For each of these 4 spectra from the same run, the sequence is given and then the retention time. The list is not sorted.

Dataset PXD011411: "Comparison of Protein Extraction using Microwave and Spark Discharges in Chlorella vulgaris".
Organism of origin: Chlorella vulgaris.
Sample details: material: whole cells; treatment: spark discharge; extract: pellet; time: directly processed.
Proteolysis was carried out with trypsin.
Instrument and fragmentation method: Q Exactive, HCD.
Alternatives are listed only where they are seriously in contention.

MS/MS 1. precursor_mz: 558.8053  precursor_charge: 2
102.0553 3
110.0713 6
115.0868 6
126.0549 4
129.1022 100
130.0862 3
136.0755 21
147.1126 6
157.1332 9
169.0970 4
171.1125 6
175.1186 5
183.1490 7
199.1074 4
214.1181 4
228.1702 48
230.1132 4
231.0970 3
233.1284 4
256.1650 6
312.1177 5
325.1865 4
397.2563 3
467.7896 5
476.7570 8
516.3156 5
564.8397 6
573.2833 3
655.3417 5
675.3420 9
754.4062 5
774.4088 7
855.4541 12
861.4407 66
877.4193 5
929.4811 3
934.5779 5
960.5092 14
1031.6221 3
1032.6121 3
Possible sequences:
1) [Carbamidomethyl]-VVSVDQSGIR (confidence 85%)
Fragment ions:
129.1022,a1
171.1125,int(GI)
175.1186,y1
228.1702,a2
256.1650,b2
325.1865,b3-H2O
675.3420,y6
774.4088,y7
861.4407,y8
960.5092,y9
RT: 54.6 min

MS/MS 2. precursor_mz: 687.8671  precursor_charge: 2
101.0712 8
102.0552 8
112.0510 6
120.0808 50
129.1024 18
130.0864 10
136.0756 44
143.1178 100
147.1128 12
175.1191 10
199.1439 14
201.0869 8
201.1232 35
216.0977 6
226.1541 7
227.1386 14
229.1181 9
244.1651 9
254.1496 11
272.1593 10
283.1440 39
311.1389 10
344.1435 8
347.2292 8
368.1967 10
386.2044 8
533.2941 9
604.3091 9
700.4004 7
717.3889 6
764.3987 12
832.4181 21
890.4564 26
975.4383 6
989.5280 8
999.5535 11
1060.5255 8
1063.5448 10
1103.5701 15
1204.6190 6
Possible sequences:
1) [Carbamidomethyl]-LTNVGNSVADSIK (confidence 85%)
Fragment ions:
129.1024,y1-H2O
130.0864,y1-NH3
143.1178,a1
147.1128,y1
244.1651,a2
254.1496,b2-H2O
272.1593,b2
347.2292,y3
368.1967,b3-H2O
386.2044,b3
533.2941,y5
890.4564,y9
989.5280,y10
1103.5701,y11
1204.6190,y12
RT: 66.4 min

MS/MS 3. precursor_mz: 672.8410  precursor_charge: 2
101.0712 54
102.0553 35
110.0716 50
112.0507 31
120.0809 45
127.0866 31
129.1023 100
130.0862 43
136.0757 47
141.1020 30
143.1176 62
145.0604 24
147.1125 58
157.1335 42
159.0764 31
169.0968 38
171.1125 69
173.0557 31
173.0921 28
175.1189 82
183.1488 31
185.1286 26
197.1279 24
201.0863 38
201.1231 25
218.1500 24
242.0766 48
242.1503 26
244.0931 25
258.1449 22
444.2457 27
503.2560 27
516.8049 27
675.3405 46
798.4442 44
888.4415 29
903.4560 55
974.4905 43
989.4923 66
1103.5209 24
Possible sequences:
1) VAAEADLTAAAADR (confidence 99%)
Fragment ions:
102.0553,imm E
143.1176,a2
171.1125,b2
175.1189,y1
242.1503,b3
503.2560,y5
675.3405,y7
903.4560,y9
974.4905,y10
1103.5209,y11
RT: 57.2 min

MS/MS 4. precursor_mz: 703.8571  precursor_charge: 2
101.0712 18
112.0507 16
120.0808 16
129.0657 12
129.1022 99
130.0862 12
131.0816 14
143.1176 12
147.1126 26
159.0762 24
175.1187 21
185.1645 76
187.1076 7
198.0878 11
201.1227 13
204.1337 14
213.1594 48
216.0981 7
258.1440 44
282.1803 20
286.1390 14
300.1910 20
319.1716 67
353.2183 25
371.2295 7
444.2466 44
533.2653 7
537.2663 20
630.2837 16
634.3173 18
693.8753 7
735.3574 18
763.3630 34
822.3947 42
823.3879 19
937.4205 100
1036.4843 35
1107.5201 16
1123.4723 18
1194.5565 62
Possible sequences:
1) VLSAVDSTTVN[Deamidated]GSR (confidence 98%)
Fragment ions:
131.0816,int(SA-CO)
159.0762,int(SA)
175.1187,y1
185.1645,a2
201.1227,int(LS)
213.1594,b2
258.1440,int(SAV)
282.1803,b3-H2O
286.1390,int(AVD)
300.1910,b3
319.1716,y3
353.2183,b4-H2O
371.2295,b4
533.2653,y5
634.3173,y6
735.3574,y7
822.3947,y8
937.4205,y9
1036.4843,y10
1107.5201,y11
1194.5565,y12
RT: 51.6 min